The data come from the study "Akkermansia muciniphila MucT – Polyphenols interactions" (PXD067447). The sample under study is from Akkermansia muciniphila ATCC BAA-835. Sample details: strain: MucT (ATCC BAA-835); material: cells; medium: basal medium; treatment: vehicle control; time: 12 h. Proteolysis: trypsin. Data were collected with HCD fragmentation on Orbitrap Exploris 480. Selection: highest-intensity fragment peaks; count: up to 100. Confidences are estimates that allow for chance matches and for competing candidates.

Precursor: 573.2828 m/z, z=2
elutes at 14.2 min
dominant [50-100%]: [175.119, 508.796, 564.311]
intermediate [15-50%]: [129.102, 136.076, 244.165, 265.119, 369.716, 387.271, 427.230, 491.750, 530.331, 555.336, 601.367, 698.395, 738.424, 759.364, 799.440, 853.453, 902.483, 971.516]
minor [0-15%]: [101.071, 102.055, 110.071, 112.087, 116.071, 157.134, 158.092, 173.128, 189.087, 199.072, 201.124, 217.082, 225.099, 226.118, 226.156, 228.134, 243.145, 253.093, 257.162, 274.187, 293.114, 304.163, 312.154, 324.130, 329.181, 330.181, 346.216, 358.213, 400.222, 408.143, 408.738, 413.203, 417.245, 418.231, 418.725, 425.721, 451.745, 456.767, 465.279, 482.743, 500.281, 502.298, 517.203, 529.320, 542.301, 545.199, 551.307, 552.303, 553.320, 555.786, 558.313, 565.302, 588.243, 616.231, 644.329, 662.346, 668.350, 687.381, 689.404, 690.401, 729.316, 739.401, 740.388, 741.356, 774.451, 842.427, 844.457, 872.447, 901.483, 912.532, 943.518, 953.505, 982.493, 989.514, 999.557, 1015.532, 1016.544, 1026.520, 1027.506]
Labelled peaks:
- y_1+ +R, 175.119
- y_2+ +E, 304.163
- y_3+ +L, 417.245
- y_4+ +I, 530.331
- y_5+ +A, 601.367
- y_6+ +H, 738.424
- y_6++, 369.716
- y_7+ +D, 853.453
- y_7++, 427.230
- y_8+ +E, 982.493
- y_8++, 491.750
- b_2+ +YE, 293.114
- b_3+ +D, 408.143
- b_4+ +H, 545.199
- b_5+ +A, 616.231
- b_6+ +I, 729.316
- y_1-NH3+, 158.092
- y_3-NH3+, 400.222
- y_8-H2O++, 482.743
- a_2+, 265.119
- a_4+, 517.203
- a_5+, 588.243
- int(DHA), 324.130
- imm(E), 102.055
- imm(H), 110.071
- imm(R-NH3), 112.087
- imm(Y), 136.076
Proposed sequence: YEDHAILER (firm, 99%)
PTMs: none
Molecular formula: C50H76N14O17
Precursor mass error: -0.2 ppm
Matched intensity: 36%
Backbone bonds with an ion: 8 of 8
From protein: Glutamate dehydrogenase (Amuc_2051, B2UP90)
Taxon: Akkermansia muciniphila
Neutral mass: 1144.551 Da
Residues the ladder does not order: none
Probably mixed in: ESLTGRDIVR/2 at m/z 573.32, with b_2+ 217.082, y_2+ 274.187, y_3+ 387.271, y_4+ 502.298, b_7+ 759.364, b_8+ 872.447, b_9+ 971.516